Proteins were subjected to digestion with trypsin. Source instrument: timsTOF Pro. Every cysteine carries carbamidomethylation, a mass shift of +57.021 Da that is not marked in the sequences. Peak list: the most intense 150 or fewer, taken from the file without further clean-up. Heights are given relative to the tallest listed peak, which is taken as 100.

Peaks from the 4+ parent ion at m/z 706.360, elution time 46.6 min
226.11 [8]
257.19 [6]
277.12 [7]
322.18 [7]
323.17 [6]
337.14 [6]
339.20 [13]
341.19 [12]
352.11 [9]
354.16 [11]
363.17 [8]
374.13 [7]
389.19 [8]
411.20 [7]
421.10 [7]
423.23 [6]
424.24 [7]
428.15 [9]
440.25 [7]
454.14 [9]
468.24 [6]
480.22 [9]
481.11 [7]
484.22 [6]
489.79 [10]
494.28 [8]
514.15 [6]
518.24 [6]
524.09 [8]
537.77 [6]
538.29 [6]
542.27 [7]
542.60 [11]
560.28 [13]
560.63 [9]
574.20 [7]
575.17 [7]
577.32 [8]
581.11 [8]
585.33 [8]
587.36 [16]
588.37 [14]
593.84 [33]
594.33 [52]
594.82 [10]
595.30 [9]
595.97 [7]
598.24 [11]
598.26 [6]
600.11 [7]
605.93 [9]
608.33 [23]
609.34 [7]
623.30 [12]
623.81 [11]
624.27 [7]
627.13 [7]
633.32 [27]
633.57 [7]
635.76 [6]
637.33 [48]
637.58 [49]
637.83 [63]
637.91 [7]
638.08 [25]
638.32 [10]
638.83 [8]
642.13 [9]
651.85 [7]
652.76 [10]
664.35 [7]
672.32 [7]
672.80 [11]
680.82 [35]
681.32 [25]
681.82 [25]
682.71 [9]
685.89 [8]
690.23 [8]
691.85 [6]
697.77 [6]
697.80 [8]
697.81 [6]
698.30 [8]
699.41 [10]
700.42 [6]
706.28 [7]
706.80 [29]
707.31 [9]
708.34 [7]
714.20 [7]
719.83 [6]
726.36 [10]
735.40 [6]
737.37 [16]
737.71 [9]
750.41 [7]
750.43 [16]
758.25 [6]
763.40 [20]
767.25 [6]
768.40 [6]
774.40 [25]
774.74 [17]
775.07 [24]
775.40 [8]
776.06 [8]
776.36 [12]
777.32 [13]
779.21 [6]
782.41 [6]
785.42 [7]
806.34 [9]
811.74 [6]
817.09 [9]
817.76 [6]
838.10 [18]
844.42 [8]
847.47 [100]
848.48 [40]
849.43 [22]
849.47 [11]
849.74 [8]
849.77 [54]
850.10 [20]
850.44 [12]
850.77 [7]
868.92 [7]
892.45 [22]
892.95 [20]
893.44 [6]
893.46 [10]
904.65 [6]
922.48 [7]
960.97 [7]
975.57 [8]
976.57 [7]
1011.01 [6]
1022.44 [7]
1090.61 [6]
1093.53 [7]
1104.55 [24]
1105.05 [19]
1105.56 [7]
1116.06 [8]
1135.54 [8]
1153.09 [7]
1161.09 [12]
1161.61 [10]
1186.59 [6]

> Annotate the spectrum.
y4 = 587.36, y5 +Y = 750.43, y6 +P = 847.47, y6^2 = 424.24, y7 +K = 975.57, y9^2 +PN = 593.84, y14^2 = 892.45, y14^3 = 595.30, y15^2 +H = 960.97, y18^2 +STV = 1104.55, y19^2 +I = 1161.09, y19^3 = 774.40, y20^3 +Q = 817.09, y21^3 +P = 849.43, y21^4 = 637.33, b2 +FE = 277.12, y9-NH3^2 = 585.33, b4-H2O = 484.22, b10-NH3^2 = 560.28, b11-H2O^2 = 623.81, int. PQI = 339.20, int. EPQI = 468.24, int. PQQED = 598.24, y21^4 isotope = 637.58, y21^4 2nd isotope = 637.83, y21^4 3rd isotope = 638.08, y6 isotope = 848.48, y21^3 isotope = 849.77, y21^3 2nd isotope = 850.10, y21^3 3rd isotope = 850.44, y14^2 isotope = 892.95, y14^2 2nd isotope = 893.46, y7 isotope = 976.57, y18^2 isotope = 1105.05, y18^2 2nd isotope = 1105.56

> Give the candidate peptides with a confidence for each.
FEPQISTVHPQQEDPNKPYWILR
How sure: 99%